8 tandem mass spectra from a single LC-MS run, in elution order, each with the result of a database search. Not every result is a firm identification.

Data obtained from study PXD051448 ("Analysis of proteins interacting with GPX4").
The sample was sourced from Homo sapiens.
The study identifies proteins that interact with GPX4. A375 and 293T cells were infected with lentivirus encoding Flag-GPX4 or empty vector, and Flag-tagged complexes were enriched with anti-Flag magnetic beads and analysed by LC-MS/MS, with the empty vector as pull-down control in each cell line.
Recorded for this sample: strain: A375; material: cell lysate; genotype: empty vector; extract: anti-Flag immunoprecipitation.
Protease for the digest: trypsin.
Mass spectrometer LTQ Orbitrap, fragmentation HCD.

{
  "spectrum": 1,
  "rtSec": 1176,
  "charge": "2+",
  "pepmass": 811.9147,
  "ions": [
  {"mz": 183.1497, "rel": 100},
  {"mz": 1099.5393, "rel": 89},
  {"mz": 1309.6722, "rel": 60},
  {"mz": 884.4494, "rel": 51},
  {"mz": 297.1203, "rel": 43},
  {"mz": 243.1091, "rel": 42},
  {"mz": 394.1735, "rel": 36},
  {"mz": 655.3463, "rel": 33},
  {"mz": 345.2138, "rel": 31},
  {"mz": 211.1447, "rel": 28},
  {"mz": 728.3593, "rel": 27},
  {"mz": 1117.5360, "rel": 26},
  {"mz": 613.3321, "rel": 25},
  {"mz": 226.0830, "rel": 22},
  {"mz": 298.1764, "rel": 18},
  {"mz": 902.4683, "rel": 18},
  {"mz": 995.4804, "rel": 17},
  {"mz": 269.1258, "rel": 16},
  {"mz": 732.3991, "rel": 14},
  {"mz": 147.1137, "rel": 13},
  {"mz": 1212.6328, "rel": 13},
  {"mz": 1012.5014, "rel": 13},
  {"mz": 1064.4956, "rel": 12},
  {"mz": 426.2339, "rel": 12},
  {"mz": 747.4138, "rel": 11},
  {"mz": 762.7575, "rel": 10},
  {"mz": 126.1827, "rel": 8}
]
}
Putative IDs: no reliable match
Precursor neutral mass: 1621.815 Da

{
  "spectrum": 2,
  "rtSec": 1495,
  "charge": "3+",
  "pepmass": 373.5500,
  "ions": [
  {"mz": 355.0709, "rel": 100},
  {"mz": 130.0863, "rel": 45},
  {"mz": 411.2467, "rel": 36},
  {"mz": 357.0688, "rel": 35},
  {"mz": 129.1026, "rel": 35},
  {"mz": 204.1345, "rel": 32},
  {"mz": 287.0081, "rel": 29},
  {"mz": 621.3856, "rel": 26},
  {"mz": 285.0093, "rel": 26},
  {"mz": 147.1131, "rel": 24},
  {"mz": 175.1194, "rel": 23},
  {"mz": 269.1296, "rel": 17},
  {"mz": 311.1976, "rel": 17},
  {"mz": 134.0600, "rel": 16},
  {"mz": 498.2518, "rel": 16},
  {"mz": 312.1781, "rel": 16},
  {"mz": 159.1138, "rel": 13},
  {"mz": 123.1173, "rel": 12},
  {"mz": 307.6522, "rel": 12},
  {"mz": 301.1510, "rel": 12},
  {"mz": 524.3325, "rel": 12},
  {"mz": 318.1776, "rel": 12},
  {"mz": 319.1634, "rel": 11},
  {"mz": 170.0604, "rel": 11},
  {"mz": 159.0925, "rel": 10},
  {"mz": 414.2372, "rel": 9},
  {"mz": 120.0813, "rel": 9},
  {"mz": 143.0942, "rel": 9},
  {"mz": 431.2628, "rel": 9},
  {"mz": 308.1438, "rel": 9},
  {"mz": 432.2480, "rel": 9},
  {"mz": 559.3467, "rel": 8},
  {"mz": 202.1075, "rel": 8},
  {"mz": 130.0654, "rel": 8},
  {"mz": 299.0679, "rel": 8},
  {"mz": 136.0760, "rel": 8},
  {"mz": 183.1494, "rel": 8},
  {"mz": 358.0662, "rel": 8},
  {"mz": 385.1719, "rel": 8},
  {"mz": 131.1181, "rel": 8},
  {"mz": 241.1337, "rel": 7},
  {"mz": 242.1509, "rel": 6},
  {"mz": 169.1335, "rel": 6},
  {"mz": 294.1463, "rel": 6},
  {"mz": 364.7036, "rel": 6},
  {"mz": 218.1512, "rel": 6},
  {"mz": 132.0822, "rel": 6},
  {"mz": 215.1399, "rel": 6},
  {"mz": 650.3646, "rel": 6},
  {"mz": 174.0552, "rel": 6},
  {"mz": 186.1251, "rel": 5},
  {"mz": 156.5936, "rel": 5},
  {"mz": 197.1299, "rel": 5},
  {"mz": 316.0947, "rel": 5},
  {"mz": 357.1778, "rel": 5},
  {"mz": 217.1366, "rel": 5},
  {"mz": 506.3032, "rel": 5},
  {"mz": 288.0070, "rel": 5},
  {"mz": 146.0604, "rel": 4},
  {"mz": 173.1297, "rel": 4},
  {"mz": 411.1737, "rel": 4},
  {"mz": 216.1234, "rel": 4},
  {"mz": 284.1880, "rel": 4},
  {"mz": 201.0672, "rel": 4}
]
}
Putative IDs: {"S[Dehydrated]VSELPIVHR": "toss-up", "SVS[Dehydrated]ELPIVHR": "toss-up", "SVSE[Dehydrated]LPIVHR": "long shot"}
Precursor neutral mass: 1117.628 Da
Peak labels (best match):
m/z 156.5936: y2++
m/z 175.1194: y1
m/z 311.1976: y5++
m/z 312.1781: y2
m/z 357.1778: a4
m/z 385.1719: b4
m/z 411.2467: y3
m/z 498.2518: b5
m/z 524.3325: y4
m/z 621.3856: y5

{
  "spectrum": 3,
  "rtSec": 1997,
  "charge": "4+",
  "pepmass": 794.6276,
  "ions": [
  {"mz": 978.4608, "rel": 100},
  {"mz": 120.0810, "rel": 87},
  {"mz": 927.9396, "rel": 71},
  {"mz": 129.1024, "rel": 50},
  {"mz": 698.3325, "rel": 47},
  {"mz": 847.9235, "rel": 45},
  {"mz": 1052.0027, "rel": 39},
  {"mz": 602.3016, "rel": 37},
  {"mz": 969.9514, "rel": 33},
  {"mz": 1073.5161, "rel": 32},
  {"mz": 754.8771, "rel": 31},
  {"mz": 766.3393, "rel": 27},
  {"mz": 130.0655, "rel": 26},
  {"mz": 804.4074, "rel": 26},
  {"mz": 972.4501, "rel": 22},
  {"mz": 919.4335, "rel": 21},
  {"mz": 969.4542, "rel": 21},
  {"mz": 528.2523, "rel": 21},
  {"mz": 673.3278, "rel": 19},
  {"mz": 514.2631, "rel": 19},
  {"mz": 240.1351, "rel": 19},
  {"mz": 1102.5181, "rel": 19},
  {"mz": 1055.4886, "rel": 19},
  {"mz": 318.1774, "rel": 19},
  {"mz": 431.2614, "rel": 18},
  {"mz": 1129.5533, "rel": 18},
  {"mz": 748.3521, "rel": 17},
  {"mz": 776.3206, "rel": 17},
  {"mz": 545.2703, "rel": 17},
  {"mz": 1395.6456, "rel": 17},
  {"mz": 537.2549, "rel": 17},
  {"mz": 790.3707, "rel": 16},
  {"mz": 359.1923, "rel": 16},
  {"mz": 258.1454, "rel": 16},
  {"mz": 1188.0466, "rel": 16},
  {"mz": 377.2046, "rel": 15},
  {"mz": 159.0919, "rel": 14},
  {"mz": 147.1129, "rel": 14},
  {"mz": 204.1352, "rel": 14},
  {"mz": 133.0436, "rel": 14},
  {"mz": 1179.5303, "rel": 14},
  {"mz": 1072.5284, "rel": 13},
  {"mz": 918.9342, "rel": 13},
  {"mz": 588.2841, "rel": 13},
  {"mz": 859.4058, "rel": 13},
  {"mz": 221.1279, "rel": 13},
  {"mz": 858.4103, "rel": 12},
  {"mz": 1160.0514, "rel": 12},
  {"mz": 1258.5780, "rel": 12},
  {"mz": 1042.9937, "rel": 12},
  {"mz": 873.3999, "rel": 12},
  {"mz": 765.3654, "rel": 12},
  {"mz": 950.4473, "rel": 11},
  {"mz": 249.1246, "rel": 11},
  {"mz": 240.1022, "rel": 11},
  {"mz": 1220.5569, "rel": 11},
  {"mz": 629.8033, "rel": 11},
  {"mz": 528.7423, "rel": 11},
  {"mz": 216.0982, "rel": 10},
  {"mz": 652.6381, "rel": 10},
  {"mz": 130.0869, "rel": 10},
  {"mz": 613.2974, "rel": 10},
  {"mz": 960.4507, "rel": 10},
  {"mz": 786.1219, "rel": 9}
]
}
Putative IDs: {"KETWQQGNTFTC[Carbamidomethyl]SVLHEGLH[Carbamidomethyl]NHHTEK": "likely", "KETWQQGNTFTC[Carbamidomethyl]SVLHE[Carbamidomethyl]GLHNHHTEK": "long shot"}
Precursor neutral mass: 3174.481 Da
Peak labels (best match):
m/z 120.0810: imm(F)
m/z 129.1024: y1-H2O
m/z 130.0869: y1-NH3
m/z 133.0436: imm(C(cam))
m/z 147.1129: y1
m/z 159.0919: imm(W)
m/z 216.0982: int. NT
m/z 240.1351: b2-H2O
m/z 249.1246: y4-NH3++
m/z 258.1454: b2
m/z 359.1923: b3
m/z 377.2046: y3
m/z 514.2631: y4
m/z 528.2523: b4-NH3
m/z 528.7423: b9-NH3++
m/z 537.2549: b9++
m/z 545.2703: b4
m/z 629.8033: y10++
m/z 652.6381: y16+++
m/z 673.3278: b5
m/z 698.3325: y11++
m/z 754.8771: y12++
m/z 765.3654: y6
m/z 776.3206: b13-NH3++
m/z 790.3707: prec-NH3++++
m/z 804.4074: y13++
m/z 847.9235: y14++
m/z 858.4103: b7
m/z 859.4058: b7 iso1
m/z 918.9342: y15-H2O++
m/z 919.4335: y15-NH3++
m/z 927.9396: y15++
m/z 950.4473: b16-H2O++
m/z 969.4542: y16-H2O++
m/z 969.9514: y16-NH3++
m/z 972.4501: b8
m/z 978.4608: y16++
m/z 1042.9937: y17-H2O++
m/z 1052.0027: y17++
m/z 1055.4886: b9-H2O
m/z 1072.5284: y8
m/z 1073.5161: b9
m/z 1102.5181: y18++
m/z 1129.5533: y9
m/z 1179.5303: y20-NH3++
m/z 1188.0466: y20++
m/z 1220.5569: b10
m/z 1258.5780: y10
m/z 1395.6456: y11

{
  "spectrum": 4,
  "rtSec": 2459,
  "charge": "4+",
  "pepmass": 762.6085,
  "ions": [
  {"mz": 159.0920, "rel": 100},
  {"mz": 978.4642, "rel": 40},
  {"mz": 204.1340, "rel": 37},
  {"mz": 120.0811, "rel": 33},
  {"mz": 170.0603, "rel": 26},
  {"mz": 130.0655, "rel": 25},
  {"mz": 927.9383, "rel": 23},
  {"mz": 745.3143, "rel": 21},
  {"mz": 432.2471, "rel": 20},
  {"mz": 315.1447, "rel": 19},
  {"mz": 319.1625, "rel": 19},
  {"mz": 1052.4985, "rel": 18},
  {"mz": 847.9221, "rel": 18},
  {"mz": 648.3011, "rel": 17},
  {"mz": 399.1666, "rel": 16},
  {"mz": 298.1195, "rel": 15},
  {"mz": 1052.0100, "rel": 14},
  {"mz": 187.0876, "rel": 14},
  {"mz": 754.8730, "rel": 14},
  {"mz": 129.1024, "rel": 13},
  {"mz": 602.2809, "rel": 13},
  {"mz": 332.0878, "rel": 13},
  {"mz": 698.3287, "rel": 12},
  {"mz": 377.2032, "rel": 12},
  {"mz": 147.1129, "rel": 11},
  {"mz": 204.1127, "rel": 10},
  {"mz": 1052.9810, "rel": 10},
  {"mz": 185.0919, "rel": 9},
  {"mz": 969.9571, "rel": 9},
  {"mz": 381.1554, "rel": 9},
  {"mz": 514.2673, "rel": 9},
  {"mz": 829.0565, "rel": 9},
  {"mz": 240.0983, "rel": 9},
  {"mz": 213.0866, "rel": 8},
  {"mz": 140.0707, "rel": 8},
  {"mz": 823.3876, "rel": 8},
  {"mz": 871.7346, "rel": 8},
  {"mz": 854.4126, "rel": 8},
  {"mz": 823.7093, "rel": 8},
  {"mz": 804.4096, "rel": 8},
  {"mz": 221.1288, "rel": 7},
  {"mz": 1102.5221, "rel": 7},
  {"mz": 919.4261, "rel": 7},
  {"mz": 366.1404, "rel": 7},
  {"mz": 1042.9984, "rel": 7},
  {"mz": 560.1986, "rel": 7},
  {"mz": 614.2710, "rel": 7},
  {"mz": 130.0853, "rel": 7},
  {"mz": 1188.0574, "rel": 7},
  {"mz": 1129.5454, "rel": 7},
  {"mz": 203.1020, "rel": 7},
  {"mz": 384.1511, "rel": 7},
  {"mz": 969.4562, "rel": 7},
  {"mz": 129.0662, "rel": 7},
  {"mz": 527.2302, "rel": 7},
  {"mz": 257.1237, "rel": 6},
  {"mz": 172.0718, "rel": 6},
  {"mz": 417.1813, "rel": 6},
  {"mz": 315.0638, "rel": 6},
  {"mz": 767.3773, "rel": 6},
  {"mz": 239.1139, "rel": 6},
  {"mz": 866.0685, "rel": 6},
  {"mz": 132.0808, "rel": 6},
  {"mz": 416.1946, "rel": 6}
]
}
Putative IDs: {"ETWQQGNTFTC[Carbamidomethyl]SVLHEGLHNH[Carbamidomethyl]HTEK": "long shot", "ETWQQGNTFTC[Carbamidomethyl]SVLHEGLH[Carbamidomethyl]NHHTEK": "long shot"}
Precursor neutral mass: 3046.405 Da
Peak labels (best match):
m/z 120.0811: imm(F)
m/z 129.1024: y1-H2O
m/z 130.0853: y1-NH3
m/z 147.1129: y1
m/z 159.0920: imm(W)
m/z 172.0718: int. GN
m/z 203.1020: a2
m/z 213.0866: b2-H2O
m/z 239.1139: int. HT
m/z 257.1237: int. QQ
m/z 315.1447: int. WQ
m/z 377.2032: y3
m/z 399.1666: b3-H2O
m/z 416.1946: int. TWQ
m/z 417.1813: b3
m/z 514.2673: y4
m/z 527.2302: b4-H2O
m/z 698.3287: y11++
m/z 754.8730: y12++
m/z 804.4096: y13++
m/z 847.9221: y14++
m/z 919.4261: y15-NH3++
m/z 927.9383: y15++
m/z 969.4562: y16-H2O++
m/z 969.9571: y16-NH3++
m/z 978.4642: y16++
m/z 1042.9984: y17-H2O++
m/z 1052.0100: y17++
m/z 1102.5221: y18++
m/z 1129.5454: y9
m/z 1188.0574: y20++

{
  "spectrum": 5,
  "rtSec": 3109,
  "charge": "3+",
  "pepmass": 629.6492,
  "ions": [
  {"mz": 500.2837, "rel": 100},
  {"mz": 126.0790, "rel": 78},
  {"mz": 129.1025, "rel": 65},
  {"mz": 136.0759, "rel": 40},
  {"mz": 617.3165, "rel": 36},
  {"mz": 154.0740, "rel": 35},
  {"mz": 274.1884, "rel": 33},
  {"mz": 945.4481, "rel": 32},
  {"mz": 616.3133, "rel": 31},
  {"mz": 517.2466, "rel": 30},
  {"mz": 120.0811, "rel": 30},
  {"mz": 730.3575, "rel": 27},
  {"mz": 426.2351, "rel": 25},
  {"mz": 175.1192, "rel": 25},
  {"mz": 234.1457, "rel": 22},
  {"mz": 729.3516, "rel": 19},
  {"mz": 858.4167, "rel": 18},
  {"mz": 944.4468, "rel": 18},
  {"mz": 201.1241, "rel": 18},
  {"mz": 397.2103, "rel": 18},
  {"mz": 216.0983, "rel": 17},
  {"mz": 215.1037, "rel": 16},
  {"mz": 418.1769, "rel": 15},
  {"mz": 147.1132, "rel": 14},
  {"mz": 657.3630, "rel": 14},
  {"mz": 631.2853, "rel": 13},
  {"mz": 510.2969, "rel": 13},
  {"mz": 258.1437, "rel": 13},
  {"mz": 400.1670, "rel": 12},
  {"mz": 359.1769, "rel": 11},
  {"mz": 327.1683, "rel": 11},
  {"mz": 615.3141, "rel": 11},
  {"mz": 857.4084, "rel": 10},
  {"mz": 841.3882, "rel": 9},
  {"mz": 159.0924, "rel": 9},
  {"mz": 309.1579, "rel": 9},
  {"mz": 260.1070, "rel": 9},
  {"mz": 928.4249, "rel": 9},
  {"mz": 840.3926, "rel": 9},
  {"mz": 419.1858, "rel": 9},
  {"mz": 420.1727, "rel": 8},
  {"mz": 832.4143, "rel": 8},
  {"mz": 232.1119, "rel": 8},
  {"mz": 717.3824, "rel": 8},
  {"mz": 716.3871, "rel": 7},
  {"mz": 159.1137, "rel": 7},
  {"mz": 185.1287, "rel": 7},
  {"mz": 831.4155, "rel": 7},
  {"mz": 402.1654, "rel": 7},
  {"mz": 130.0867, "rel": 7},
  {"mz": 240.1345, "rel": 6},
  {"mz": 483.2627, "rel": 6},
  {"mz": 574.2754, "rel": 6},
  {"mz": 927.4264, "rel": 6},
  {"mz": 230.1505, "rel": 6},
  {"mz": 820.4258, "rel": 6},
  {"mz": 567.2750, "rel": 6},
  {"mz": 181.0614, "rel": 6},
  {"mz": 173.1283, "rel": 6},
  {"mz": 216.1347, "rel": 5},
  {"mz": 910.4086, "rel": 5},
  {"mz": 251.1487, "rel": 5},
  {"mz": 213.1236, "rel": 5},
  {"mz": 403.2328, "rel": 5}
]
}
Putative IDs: {"[Carbamidomethyl]-VTC[Carbamidomethyl]VVVDISQNDPEVR": "likely"}
Precursor neutral mass: 1885.926 Da
Peak labels:
m/z 129.1025: a1
m/z 175.1192: y1
m/z 230.1505: a2
m/z 240.1345: b2-H2O
m/z 258.1437: b2
m/z 274.1884: y2
m/z 359.1769: int. C[Carbamidomethyl]VV
m/z 400.1670: b3-H2O
m/z 403.2328: y3
m/z 418.1769: b3
m/z 483.2627: y4-NH3
m/z 500.2837: y4
m/z 517.2466: b4
m/z 615.3141: y5
m/z 616.3133: b5
m/z 729.3516: y6
m/z 840.3926: y7-NH3
m/z 841.3882: y7-NH3 iso1
m/z 857.4084: y7
m/z 927.4264: y8-NH3
m/z 944.4468: y8

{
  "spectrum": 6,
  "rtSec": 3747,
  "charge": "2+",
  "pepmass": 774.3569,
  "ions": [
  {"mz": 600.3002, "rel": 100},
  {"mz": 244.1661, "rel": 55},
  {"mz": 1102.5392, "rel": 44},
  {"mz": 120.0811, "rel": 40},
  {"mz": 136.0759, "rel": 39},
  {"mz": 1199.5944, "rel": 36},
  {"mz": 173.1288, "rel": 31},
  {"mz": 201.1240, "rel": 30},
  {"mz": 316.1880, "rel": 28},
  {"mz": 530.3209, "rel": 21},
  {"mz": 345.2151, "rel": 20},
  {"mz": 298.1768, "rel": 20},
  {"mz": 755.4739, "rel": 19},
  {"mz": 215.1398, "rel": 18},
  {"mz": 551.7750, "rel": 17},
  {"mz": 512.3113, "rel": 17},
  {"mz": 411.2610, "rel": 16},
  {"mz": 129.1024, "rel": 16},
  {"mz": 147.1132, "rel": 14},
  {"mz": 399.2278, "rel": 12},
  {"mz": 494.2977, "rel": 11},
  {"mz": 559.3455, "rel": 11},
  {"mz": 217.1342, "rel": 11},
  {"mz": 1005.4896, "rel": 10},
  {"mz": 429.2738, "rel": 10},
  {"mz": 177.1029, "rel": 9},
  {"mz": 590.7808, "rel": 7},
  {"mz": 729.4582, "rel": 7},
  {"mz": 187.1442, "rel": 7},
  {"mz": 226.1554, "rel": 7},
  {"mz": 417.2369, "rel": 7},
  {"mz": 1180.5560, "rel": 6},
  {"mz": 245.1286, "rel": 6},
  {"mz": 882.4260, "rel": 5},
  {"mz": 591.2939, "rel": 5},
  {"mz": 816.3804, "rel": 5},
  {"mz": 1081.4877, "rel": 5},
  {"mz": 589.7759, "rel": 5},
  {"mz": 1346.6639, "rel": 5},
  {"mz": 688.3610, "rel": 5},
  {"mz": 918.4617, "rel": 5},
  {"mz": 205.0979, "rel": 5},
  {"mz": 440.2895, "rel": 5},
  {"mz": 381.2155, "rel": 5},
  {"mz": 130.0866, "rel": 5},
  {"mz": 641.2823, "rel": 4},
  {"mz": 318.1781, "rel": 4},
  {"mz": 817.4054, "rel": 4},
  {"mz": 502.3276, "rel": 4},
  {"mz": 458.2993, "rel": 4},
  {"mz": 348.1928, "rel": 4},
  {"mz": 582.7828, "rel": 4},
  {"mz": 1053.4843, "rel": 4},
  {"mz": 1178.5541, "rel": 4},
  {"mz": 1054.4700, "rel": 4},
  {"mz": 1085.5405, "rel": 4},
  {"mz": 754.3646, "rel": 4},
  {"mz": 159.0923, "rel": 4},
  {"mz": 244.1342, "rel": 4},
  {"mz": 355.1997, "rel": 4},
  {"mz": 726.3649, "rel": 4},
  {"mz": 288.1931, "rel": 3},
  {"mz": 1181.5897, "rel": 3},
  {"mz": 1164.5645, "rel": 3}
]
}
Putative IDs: {"GFYPPDIYTEW[Dioxidation]K": "long shot"}
Precursor neutral mass: 1546.699 Da
Peak labels:
m/z 120.0811: imm(F)
m/z 129.1024: y1-H2O
m/z 130.0866: y1-NH3
m/z 136.0759: imm(Y)
m/z 147.1132: y1
m/z 159.0923: imm(W)
m/z 177.1029: a2
m/z 205.0979: b2
m/z 590.7808: y9++
m/z 1180.5560: y9

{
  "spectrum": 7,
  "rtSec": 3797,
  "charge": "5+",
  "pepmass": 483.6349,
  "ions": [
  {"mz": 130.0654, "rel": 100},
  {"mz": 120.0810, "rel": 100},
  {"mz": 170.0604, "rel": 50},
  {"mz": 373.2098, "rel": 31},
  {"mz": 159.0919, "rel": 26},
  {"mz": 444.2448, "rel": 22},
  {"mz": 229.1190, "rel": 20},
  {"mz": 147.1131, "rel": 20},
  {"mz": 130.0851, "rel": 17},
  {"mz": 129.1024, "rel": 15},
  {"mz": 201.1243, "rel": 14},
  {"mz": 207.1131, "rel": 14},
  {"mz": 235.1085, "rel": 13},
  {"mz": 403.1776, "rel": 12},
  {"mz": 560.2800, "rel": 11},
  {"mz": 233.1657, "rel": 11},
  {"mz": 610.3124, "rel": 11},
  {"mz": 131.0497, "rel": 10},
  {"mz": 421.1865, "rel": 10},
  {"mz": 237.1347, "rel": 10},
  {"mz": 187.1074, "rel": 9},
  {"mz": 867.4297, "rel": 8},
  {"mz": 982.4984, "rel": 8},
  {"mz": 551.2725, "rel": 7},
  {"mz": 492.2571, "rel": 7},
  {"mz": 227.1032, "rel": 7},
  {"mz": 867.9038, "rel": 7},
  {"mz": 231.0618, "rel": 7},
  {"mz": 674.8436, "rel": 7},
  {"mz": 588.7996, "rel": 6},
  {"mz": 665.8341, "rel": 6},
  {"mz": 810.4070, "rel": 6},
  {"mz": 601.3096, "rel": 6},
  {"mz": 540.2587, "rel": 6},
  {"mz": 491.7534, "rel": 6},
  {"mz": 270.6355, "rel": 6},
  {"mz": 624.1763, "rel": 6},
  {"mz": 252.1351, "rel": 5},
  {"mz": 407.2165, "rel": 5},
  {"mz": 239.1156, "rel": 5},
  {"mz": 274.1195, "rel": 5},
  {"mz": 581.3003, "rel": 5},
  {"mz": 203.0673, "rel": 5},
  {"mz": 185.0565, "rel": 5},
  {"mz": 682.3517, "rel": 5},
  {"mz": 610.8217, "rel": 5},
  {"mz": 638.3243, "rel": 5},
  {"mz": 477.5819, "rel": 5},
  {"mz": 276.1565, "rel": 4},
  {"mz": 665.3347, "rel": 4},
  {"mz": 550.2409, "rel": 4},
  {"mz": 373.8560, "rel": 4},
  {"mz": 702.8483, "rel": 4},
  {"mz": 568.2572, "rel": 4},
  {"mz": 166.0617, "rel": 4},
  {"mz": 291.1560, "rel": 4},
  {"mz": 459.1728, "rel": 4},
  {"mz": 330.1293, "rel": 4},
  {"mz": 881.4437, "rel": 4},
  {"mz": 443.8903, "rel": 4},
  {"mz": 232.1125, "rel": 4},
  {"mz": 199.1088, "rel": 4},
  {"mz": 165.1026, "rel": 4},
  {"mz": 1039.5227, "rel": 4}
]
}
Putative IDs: {"FSWFIDDVEVH[Carbamidomethyl]TAQTHAPEK": "toss-up", "FSWFIDDVE[Carbamidomethyl]VHTAQTHAPEK": "long shot"}
Precursor neutral mass: 2413.138 Da
Peak labels (best match):
m/z 120.0810: imm(F)
m/z 129.1024: y1-H2O
m/z 130.0851: y1-NH3
m/z 147.1131: y1
m/z 159.0919: imm(W)
m/z 187.1074: y3++
m/z 199.1088: int. PE-CO
m/z 201.1243: int. ID-CO
m/z 203.0673: int. DD-CO
m/z 207.1131: a2
m/z 227.1032: int. PE
m/z 229.1190: int. ID
m/z 231.0618: int. DD
m/z 235.1085: b2
m/z 239.1156: int. TH
m/z 274.1195: int. SW
m/z 276.1565: y2
m/z 291.1560: y5++
m/z 330.1293: int. DDV
m/z 373.2098: y3
m/z 403.1776: b3-H2O
m/z 421.1865: b3
m/z 444.2448: y4
m/z 459.1728: int. DDVE
m/z 491.7534: y9++
m/z 540.2587: y14+++
m/z 550.2409: b4-H2O
m/z 568.2572: b4
m/z 581.3003: y5
m/z 588.7996: y10++
m/z 638.3243: y11++
m/z 665.3347: y17+++
m/z 682.3517: y6
m/z 702.8483: y12++
m/z 810.4070: y7
m/z 881.4437: y8
m/z 982.4984: y9

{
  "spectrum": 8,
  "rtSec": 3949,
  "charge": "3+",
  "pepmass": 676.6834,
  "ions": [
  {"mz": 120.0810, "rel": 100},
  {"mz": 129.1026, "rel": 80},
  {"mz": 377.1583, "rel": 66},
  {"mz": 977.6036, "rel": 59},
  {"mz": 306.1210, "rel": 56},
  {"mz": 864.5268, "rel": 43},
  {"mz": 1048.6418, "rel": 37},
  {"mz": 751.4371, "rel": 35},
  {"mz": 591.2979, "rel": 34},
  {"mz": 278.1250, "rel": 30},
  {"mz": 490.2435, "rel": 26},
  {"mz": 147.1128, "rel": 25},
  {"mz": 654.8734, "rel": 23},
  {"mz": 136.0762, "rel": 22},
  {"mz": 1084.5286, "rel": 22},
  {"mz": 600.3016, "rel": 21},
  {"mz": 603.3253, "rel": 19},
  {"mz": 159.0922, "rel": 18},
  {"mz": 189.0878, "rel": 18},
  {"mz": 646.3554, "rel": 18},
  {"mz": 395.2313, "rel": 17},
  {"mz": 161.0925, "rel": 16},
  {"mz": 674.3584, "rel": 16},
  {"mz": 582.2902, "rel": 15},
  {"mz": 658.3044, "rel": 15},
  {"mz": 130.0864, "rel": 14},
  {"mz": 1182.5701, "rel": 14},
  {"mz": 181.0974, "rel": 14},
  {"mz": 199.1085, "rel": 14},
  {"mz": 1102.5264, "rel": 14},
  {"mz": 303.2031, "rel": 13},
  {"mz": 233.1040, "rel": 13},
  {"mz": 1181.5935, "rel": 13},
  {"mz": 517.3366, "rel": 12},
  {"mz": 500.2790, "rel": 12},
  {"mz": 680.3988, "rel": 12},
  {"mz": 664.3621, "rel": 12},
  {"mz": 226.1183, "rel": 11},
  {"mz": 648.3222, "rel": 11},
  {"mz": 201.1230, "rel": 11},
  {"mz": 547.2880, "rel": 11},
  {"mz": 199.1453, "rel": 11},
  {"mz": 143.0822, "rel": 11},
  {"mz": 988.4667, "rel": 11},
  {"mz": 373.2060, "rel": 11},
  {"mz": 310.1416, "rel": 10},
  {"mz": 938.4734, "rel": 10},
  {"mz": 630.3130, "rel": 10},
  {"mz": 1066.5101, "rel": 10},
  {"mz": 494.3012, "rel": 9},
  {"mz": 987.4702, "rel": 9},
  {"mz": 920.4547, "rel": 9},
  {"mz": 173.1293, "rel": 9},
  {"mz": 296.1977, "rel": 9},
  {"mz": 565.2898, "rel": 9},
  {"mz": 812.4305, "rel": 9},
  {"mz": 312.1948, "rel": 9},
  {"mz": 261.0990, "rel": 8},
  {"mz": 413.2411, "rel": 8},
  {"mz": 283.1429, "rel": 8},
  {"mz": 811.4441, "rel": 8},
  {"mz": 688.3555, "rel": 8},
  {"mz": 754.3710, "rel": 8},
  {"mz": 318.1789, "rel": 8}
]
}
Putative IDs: unidentified
Precursor neutral mass: 2027.028 Da